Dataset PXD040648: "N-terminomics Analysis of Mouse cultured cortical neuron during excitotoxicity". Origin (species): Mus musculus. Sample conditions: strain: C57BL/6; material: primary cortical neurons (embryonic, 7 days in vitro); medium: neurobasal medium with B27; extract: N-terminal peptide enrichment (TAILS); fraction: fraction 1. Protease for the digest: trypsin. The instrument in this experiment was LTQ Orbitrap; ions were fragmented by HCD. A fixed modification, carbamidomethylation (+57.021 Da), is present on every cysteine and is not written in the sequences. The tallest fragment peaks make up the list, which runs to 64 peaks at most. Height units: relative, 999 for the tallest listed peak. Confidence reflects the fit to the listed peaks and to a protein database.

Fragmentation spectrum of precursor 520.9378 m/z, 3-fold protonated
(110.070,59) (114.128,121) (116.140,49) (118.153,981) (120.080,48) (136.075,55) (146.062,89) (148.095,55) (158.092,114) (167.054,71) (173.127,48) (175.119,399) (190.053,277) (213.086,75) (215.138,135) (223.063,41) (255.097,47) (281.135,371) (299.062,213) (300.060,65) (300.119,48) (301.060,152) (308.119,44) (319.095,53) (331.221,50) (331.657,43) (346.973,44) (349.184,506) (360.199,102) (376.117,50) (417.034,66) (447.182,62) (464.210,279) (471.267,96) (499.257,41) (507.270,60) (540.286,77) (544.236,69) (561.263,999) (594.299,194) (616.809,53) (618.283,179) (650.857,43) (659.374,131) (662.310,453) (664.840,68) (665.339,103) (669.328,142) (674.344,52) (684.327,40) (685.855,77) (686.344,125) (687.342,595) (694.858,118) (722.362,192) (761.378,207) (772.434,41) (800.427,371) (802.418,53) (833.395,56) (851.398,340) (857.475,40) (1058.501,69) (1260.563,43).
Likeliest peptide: [Dimethyl:2H(4)]-IHGMSELVTPDSSR [probable, 90%]
Elemental formula: C65H105[2H]4N19O23S
Precursor error: +0.0 ppm
Matched intensity: 60%
Protein match: Distal membrane-arm assembly complex protein 2 (Dmac2, Q9D7K5)
Residues whose order the peaks leave open: I1-M4, S5-E6
Matched peaks: 175.119 -> y(1), 349.184 -> y(3), 464.210 -> y(4), 561.263 -> y(5), 281.135 -> y(5)^2+, 662.310 -> y(6), 331.657 -> y(6)^2+, 761.378 -> y(7), 471.267 -> b(4), 687.342 -> b(6), 800.427 -> b(7), 158.092 -> y(1)-17, 447.182 -> y(4)-17, 544.236 -> y(5)-17, 540.286 -> b(5)-18, 669.328 -> b(6)-18, 118.153 -> a(1), 772.434 -> a(7), 213.086 -> int(PD), 300.119 -> int(PDS), 110.070 -> H immonium